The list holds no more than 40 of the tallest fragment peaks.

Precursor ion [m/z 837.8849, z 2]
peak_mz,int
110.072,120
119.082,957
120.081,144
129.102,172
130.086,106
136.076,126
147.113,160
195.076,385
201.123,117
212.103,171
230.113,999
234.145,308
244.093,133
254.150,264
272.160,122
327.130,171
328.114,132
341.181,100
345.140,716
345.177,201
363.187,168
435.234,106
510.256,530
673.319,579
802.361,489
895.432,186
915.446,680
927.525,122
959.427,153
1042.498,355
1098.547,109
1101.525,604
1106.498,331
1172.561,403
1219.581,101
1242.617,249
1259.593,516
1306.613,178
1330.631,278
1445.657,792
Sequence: unassigned
Neutral mass: 1673.755 Da

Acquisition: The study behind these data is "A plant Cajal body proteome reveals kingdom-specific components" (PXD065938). The sample originates from Nicotiana benthamiana. Sample conditions: material: leaf; extract: streptavidin-enriched biotinylated proteins; treatment: biotin labelling; method: Q Exactive HF, top7; pooled peak list. Proteins were proteolysed with trypsin. Multiply charged fragments may be listed at their singly charged m/z, since the data were charge-deconvoluted.